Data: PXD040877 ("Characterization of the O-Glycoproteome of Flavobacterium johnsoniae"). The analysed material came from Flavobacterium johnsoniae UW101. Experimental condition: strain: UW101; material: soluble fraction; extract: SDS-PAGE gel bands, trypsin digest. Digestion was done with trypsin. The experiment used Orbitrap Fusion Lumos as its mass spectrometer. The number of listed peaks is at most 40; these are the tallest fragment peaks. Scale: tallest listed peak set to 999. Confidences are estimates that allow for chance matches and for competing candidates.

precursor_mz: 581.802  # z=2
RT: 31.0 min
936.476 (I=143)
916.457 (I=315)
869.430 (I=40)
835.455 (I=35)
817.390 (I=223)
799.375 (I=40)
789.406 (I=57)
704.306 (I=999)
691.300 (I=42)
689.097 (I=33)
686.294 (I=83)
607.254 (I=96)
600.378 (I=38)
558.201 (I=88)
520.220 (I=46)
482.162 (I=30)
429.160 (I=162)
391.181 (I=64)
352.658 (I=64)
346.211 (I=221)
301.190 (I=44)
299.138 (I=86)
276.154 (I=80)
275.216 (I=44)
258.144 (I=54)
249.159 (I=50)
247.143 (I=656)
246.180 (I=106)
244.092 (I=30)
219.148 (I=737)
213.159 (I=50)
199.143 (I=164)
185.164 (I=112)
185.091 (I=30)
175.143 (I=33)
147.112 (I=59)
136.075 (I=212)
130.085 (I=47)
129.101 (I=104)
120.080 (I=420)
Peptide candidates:
  FVVLPSEDEK, confident, 99%
Modified residues: none
Chemical formula: C53H83N11O18
Theoretical neutral mass: 1161.5918 Da
Bonds covered: 8 of 9
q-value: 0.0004
Organism: Flavobacterium johnsoniae
Neutral mass: 1161.589 Da
Ions assigned:
mz,ion
704.306,y6
219.148,a2
247.143,b2
120.080,immonium F
916.457,y8
817.390,y7
346.211,b3
199.143,internal-VV
429.160,internal-PSED
185.164,internal-VL-CO
129.101,y1-H2O
607.254,y5
558.201,internal-PSEDE
686.294,y6-H2O
276.154,y2
352.658,y6++
391.181,y3
147.112,y1
258.144,y2-H2O
213.159,internal-VL
130.085,y1-NH3
520.220,y4
869.430,b8-H2O
799.375,y7-H2O
185.091,internal-PS